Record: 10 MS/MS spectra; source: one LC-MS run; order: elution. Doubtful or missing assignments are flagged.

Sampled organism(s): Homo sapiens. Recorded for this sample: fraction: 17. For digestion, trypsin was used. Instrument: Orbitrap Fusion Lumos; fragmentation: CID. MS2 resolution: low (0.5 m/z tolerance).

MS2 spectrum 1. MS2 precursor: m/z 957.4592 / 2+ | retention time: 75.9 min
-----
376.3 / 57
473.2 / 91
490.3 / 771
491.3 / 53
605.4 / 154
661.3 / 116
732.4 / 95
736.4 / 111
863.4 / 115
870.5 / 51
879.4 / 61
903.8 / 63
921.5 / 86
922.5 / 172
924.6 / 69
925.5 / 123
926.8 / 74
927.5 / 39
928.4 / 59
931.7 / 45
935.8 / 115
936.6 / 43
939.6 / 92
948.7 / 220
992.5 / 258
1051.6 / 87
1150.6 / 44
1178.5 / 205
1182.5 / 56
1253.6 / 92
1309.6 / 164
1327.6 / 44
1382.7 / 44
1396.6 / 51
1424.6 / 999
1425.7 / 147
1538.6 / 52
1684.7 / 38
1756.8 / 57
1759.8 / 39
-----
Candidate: [TMT6plex]-STNEAMEWMN[Deamidated]NK[TMT6plex] (very strong)
Modified residues: a TMT 6/10/11-plex tag on the N-terminus, deamidation on N10 and a TMT 6/10/11-plex tag on K12
Explained intensity: 79%
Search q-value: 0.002
Source protein: Heat shock 70 kDa protein 4 (HSPA4, P34932)
Annotation: y1 376.3, y2-NH3 473.2, y2 490.3, y2 isotope 491.3, y3 605.4, b4 661.3, b5 732.4, y4 736.4, b6 863.4, y5 922.5, p-H2O^2 948.7, b7 992.5, y6 1051.6, a8 1150.6, b8 1178.5, y7 1182.5, y8 1253.6, b9 1309.6, y9 1382.7, a10 1396.6, b10 1424.6, b10 isotope 1425.7, b11 1538.6

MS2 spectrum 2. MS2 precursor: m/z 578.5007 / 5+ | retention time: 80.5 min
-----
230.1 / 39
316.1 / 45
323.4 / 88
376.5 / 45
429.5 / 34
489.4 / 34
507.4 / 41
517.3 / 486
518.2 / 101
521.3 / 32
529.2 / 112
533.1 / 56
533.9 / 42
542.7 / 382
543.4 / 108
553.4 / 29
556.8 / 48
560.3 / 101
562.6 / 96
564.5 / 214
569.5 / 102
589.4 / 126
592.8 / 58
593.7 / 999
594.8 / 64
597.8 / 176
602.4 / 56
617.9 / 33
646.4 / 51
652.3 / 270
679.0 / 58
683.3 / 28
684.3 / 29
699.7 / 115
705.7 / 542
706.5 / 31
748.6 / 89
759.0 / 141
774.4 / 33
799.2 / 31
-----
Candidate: [TMT6plex]-TADPC[Carbamidomethyl]C[Carbamidomethyl]YGHTQFHLLPDK[TMT6plex]LR with an M+1 precursor (very strong)
Modified residues: a TMT 6/10/11-plex tag on the N-terminus, carbamidomethylation on C5, carbamidomethylation on C6 and a TMT 6/10/11-plex tag on K18
Explained intensity: 46%
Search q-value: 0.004
Source protein: Large ribosomal subunit protein mL65 (MRPS30, Q9NP92)
Annotation: y3^2 323.4, a3 489.4, b3 517.3, b3 isotope 518.2, y7^2 542.7, y13^3 597.8, y14^3 652.3, y15^3 705.7, y10^2 or b17^3 748.6, y16^3 759.0, b5 774.4, y11^2 799.2

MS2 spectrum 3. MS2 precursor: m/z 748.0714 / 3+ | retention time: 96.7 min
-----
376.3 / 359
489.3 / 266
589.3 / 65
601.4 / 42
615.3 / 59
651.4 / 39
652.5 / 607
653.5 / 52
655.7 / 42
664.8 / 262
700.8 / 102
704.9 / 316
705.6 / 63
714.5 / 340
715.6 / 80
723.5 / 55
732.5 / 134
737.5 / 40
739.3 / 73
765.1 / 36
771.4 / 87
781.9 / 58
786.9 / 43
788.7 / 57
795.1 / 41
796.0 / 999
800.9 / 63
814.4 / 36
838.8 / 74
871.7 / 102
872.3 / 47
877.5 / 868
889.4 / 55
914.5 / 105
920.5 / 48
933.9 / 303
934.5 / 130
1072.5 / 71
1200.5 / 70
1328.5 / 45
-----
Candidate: [TMT6plex]-EEIIGN[Deamidated]GEQQYVYLK[TMT6plex] (strong)
Modified residues: a TMT 6/10/11-plex tag on the N-terminus, deamidation on N6 and a TMT 6/10/11-plex tag on K15
Explained intensity: 74%
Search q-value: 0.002
Source protein: Endoribonuclease LACTB2 (LACTB2, Q53H82)
Annotation: y1 376.3, y2 489.3, b3 601.4, y3 652.5, y3 isotope 653.5, b10-H2O^2 655.7, b10^2 664.8, b4 714.5, b4 isotope 715.6, b11-H2O^2 737.5, y11^2 765.1, b5 771.4, b12-H2O^2 786.9, b12^2 796.0, b13^2 877.5, y5 914.5, b14^2 933.9, b8 1072.5, b9 1200.5, b10 1328.5

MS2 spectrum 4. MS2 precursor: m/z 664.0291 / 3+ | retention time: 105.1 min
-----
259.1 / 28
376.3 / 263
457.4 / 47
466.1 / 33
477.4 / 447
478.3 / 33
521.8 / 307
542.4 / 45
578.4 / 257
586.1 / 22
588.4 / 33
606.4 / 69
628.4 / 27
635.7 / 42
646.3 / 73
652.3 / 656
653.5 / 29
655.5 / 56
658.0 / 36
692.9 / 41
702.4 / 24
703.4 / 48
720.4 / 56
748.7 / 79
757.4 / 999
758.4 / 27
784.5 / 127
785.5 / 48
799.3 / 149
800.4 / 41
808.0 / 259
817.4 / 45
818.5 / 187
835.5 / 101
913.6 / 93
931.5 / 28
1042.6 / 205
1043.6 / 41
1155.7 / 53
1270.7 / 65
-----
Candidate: [TMT6plex]-IAQLEEQ[Deamidated]LDNETK[TMT6plex] (very strong)
Modified residues: a TMT 6/10/11-plex tag on the N-terminus, deamidation on Q7 and a TMT 6/10/11-plex tag on K13
Explained intensity: 80%
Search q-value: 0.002
Source protein: Myosin-9 (MYH9, P35579)
Annotation: y1 376.3, b6^2 457.4, y2 477.4, y2 isotope 478.3, b7^2 521.8, b3 542.4, b8^2 578.4, y3-H2O 588.4, y3 606.4, b4 655.5, p-H2O^3 658.0, b10^2 692.9, y4-H2O 702.4, y4-NH3 703.4, y4 720.4, b11^2 757.4, b5 784.5, b5 isotope 785.5, b12-H2O^2 or b12-NH3^2 799.3, b12^2 808.0, y5-H2O 817.4, y5-NH3 818.5, y5 835.5, b6 913.6, y6-NH3 931.5, b7 1042.6, b7 isotope 1043.6, b8 1155.7, b9 1270.7

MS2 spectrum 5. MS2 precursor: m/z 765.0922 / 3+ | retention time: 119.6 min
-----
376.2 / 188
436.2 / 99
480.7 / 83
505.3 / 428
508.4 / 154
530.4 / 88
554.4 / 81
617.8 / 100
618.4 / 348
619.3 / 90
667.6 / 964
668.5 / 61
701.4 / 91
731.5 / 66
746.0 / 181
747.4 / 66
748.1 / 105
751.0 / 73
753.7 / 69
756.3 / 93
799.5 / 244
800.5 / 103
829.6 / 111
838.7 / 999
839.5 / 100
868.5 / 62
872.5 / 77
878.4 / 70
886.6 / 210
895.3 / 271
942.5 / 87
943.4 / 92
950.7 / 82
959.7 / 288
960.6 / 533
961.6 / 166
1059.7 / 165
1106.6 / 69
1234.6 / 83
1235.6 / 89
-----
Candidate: [TMT6plex]-QIQSLC[Carbamidomethyl]FQVNN[Deamidated]LLEK[TMT6plex] (weak); alternatively [TMT6plex]-QIQSLC[Carbamidomethyl]FQVN[Deamidated]NLLEK[TMT6plex] (weak)
Source protein: COP9 signalosome complex subunit 4 (COPS4, Q9BT78)
Annotation, taking the likeliest candidate: y1 376.2, y6^2 or b6^2 480.7, y2 505.3, y7^2 530.4, b8^2 617.8, y3 618.4, y3 isotope 619.3, b9^2 667.6, y4 731.5, y10^2 748.1, b5 799.5, b5 isotope 800.5, b12^2 838.7, b13^2 895.3, b6-NH3 or y6-H2O 942.5, b14-H2O^2 950.7, y6 960.6, y6 isotope 961.6, y7 1059.7, b7 1106.6, b8 1234.6

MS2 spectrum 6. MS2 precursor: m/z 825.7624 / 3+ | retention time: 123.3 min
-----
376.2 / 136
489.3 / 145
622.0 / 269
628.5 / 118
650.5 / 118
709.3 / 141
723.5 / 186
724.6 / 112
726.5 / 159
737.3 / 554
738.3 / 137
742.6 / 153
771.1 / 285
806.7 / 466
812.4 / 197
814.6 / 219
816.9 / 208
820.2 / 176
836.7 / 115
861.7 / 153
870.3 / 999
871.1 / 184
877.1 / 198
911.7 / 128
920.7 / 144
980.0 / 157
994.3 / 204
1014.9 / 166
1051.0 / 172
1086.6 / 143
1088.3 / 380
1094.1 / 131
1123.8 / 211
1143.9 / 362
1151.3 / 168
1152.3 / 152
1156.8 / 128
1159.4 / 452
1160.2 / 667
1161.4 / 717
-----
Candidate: [TMT6plex]-AFC[Carbamidomethyl]EPGNVENNGVLSFIK[TMT6plex] with a sodium ion in place of a proton (+21.982 Da) (unlocalised) (weak)
Annotation: y1 376.2, y2 489.3, b9^2 628.5, y4 723.5, y4 isotope 724.6, b4 737.3, b4 isotope 738.3, b11^2 742.6, b12^2 771.1, y5 836.7, y14^2 870.3, b14^2 877.1, b15^2 920.7, b16^2 994.3, y16^2 1014.9, b8-H2O 1086.6, y17^2 1088.3

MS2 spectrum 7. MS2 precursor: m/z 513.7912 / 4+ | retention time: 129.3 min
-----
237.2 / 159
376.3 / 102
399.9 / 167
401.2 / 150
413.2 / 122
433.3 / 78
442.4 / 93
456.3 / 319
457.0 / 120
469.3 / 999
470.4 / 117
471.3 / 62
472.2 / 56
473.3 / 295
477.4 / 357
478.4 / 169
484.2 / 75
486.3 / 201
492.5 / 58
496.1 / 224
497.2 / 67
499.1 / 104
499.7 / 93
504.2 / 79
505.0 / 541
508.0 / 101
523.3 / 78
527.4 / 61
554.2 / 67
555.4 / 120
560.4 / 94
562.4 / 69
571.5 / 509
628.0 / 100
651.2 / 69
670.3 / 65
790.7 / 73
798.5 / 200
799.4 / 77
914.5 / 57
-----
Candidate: [TMT6plex]-LVIDQIDN[Deamidated]GFFSPK[TMT6plex] (strong)
Modified residues: a TMT 6/10/11-plex tag on the N-terminus, deamidation on N8 and a TMT 6/10/11-plex tag on K14
Explained intensity: 41%
Source protein: Glycogen phosphorylase, liver form (PYGL, P06737)
Annotation: y2^2 237.2, y1 376.3, b5^2 399.9, b2 442.4, y2 473.3, b7-H2O^2 or y7-H2O^2 505.0, a3 527.4, b3 555.4, y3 560.4, y8^2 or b8^2 571.5, y9^2 628.0, b4 670.3, b12^2 790.7, b5 798.5, b5 isotope 799.4

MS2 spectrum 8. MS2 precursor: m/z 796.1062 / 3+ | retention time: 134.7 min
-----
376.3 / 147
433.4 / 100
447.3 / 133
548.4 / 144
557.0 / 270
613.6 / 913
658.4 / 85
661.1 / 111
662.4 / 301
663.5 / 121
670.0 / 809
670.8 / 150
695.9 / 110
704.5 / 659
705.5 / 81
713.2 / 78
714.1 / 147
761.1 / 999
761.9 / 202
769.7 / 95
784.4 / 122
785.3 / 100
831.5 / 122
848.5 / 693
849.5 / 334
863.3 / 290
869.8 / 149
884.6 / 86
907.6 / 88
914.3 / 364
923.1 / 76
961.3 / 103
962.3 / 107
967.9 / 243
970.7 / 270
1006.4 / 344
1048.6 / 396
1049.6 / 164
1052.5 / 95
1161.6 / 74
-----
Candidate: [TMT6plex]-VTIDPENNLISIWNN[Deamidated]GK[TMT6plex] (strong)
Modified residues: a TMT 6/10/11-plex tag on the N-terminus, deamidation on N15 and a TMT 6/10/11-plex tag on K17
Explained intensity: 73%
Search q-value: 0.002
Source protein: DNA topoisomerase 2-alpha (TOP2A, P11388)
Annotation: y1 376.3, y2 433.4, y3 548.4, b8^2 557.0, b9^2 613.6, b4 658.4, b10-H2O^2 661.1, y4 662.4, y4 isotope 663.5, b10^2 670.0, b11-H2O^2 704.5, b11^2 713.2, b12-H2O^2 761.1, y5-NH3 831.5, y5 848.5, y5 isotope 849.5, b13^2 863.3, b6 884.6, b16^2 1006.4, y7 1048.6, y7 isotope 1049.6, y8 1161.6

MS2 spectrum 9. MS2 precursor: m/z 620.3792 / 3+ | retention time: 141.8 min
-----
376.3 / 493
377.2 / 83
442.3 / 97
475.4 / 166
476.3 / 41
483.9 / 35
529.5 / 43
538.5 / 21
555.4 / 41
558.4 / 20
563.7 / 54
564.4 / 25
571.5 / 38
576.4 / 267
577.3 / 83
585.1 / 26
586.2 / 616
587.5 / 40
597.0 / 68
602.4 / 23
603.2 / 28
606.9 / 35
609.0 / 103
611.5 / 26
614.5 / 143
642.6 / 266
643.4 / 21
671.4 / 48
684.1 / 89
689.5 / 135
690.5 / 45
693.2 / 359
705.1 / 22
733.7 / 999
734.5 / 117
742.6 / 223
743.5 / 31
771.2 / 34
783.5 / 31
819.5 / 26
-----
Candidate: [TMT6plex]-VIPPFC[Carbamidomethyl]NLLTVK[TMT6plex] (very strong)
Modified residues: a TMT 6/10/11-plex tag on the N-terminus, carbamidomethylation on C6 and a TMT 6/10/11-plex tag on K12
Explained intensity: 83%
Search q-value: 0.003
Source protein: Importin subunit alpha-3 (KPNA4, O00629)
Annotation: y1 376.3, y1 isotope 377.2, b2 442.3, y2 475.4, y2 isotope 476.3, b7^2 529.5, y3-H2O 558.4, y3 576.4, y3 isotope 577.3, b8^2 586.2, p-H2O^3 614.5, b9^2 642.6, b10-H2O^2 684.1, y4 689.5, y4 isotope 690.5, b10^2 693.2, b11-H2O^2 733.7, b11^2 742.6, b5 783.5

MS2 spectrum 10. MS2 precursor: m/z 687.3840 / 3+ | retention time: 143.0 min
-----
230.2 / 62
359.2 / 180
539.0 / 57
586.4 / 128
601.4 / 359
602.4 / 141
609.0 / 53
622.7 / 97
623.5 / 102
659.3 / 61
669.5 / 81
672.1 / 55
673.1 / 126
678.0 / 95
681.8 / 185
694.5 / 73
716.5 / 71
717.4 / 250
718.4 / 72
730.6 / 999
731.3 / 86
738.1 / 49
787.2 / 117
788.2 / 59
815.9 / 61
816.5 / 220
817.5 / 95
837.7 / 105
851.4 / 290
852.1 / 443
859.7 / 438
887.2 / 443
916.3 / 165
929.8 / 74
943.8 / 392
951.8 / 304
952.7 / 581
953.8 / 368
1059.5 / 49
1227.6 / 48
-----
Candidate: [TMT6plex]-LSGVMVPAPIQDLEALR and a sodium ion in place of a proton (+21.982 Da), position not fixed by the fragments (strong)
Source protein: Ataxin-10 (ATXN10, Q9UBB4)
Annotation: y3 359.2, y9^2 539.0, b4 586.4, y5 601.4, y5 isotope 602.4, y11^2 622.7, b5 717.4, b5 isotope 718.4, b12^2 730.6, y13^2 738.1, b13^2 or y14^2 787.2, y15^2 815.9, b6 816.5, b6 isotope 817.5, b14^2 851.4, y16^2 859.7, b15^2 887.2, b16^2 943.8, y9-NH3 1059.5, y11-NH3 1227.6